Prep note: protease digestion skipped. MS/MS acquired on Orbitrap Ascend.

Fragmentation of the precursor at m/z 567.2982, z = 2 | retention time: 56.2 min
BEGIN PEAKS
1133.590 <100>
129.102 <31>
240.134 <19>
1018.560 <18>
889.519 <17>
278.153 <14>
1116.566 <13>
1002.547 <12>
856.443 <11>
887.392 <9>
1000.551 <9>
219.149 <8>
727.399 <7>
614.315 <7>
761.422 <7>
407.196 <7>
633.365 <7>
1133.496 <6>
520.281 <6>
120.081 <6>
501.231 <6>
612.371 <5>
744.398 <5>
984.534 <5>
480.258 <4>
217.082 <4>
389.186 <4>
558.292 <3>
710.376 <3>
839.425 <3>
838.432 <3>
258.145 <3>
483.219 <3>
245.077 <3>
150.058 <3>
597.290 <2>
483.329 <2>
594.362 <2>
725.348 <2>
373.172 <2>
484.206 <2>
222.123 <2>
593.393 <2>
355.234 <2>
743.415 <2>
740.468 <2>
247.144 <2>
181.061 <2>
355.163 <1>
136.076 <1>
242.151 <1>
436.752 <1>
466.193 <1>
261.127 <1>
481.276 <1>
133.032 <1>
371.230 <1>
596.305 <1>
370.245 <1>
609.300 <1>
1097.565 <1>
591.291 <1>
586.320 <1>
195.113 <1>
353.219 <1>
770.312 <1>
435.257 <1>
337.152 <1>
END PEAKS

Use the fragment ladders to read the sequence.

A precursor at m/z 567.2982 with charge 2+ means a neutral mass of 1132.582 Da.

y ladder, read from the C-terminal end, beginning with water plus a proton (19.018):
y1 150.058: +131.040 = M
y2 278.153: +128.095 = K
y3 407.196: +129.043 = E
y4 520.281: +113.085 = L/I
y5 633.365: +113.084 = L/I
y6 761.422: +128.057 = Q
y7 889.519: +128.097 = K
y8 1018.560: +129.041 = E
Last y -> MH+ (whole peptide): 115.03 = D

Reading from the N-terminal end, the b series starts at a proton (1.007):
b2 245.077: +244.070 = a gap, perhaps D + E, or M(+15.99) + P
b3 373.172: +128.095 = K
b4 501.231: +128.059 = Q
b5 614.315: +113.084 = L/I
b6 727.399: +113.084 = L/I
b7 856.443: +129.044 = E
b8 984.534: +128.091 = K
The whole peptide (MH+ - H2O) lies 131.04 above the last b ion, matching M

The peptide assignment is DEKQLIEKM, for which the calculated mass is 1132.580 Da. The masses do not tell L from I, so that choice is not read from the ladders.

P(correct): 0.99
Peak assignments: y1 = 150.058, y2 = 278.153, y3 = 407.196, y4 = 520.281, y5 = 633.365, y6 = 761.422, y7 = 889.519, y8 = 1018.560, b2 = 245.077, b3 = 373.172, b4 = 501.231, b5 = 614.315, b6 = 727.399, b7 = 856.443, b8 = 984.534, y2-NH3 = 261.127, y3-H2O = 389.186, y6-H2O = 743.415, y6-NH3 = 744.398, y7-NH3(2+) = 436.752, y8-H2O = 1000.551, b3-H2O = 355.163, b4-H2O = 483.219, b4-NH3 = 484.206, b5-H2O = 596.305, b5-NH3 = 597.290, b6-NH3 = 710.376, b7-H2O = 838.432, a2 = 217.082, a5 = 586.320, precursor-H2O(2+) = 558.292, precursor = 1133.590, IEK-H2O internal = 353.219, QLI internal = 355.234, KQL internal = 370.245, IEK internal = 371.230, KQLI internal = 483.329